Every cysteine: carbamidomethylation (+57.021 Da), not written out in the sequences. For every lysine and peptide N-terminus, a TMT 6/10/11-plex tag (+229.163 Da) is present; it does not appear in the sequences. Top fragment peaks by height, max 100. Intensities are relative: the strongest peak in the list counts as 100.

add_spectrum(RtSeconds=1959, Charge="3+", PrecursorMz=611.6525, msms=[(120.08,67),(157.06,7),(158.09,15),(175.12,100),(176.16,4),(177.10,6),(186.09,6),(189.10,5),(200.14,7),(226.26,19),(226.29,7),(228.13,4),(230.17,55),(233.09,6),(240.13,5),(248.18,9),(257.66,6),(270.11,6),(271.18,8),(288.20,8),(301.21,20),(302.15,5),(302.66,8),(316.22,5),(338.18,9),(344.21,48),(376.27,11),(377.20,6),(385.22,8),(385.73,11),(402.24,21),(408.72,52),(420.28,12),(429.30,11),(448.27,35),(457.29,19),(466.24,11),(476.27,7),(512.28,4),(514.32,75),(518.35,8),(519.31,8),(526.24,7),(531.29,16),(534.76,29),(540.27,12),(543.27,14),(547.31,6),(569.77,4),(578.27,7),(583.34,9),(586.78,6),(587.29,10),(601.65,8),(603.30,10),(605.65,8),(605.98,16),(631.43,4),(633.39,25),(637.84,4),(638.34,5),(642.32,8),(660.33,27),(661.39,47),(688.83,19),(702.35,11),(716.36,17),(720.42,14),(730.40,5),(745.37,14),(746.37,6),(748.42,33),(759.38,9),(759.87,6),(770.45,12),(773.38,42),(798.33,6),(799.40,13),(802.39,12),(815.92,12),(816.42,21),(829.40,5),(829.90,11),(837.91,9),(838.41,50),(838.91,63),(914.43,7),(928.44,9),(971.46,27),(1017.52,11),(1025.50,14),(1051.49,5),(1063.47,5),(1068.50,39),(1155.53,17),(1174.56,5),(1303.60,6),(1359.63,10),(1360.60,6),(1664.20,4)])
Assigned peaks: y1+ at 175.12, y2+ at 288.20, y3+ at 402.24, y4+ at 531.29, y5+ at 660.33, y6+ at 816.42, y6++ at 408.72, y7++ at 466.24, y9++ at 543.27, y10++ at 586.78, y12++ at 688.83, y13++ at 745.37, b1+ at 344.21, b2+ at 457.29, b3+ at 514.32, b4+ at 661.39, b5+ at 748.42, b8+ at 1017.52, b11++ at 716.36, b12++ at 773.38, y1-NH3+ at 158.09, y2-NH3+ at 271.18, y3-NH3+ at 385.22, y5-H2O+ at 642.32, y6-NH3+ at 799.40, y7-NH3+ at 914.43, y8-NH3+ at 971.46, y9-NH3+ at 1068.50, y9-NH3++ at 534.76, y10-NH3+ at 1155.53, y10-NH3++ at 578.27, y12-NH3+ at 1359.63, b5-H2O+ at 730.40, a1+ at 316.22, a2+ at 429.30, a4+ at 633.39, a5+ at 720.42, parent-H2O+++ at 605.65, parent-NH3+++ at 605.98, internal NI-CO at 200.14, internal NI at 228.13, internal PGD at 270.11, immonium F at 120.08, tag ion at 230.17
Proposed sequence: NLGFSPGDREENIR, 0.99
Modifications: only the fixed ones
Molecular formula: C75[13C]4H126N23[15N]O26
Mass error: -1.3 ppm
Intensity explained: 64%
Backbone bonds with an ion: 12 of 13
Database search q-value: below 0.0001
Species: Homo sapiens
Measured neutral mass: 1831.936 Da
Residues whose order the peaks leave open: P6-G7

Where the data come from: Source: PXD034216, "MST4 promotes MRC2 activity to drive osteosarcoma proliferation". Sample from Homo sapiens. Sample conditions: strain: SaOS-2; material: osteosarcoma cells; tmt mix: MST4 overexpression and empty vector control, three replicates each. Peptides were generated by digestion with trypsin. Fragmentation was carried out by HCD, with Orbitrap Fusion as the instrument.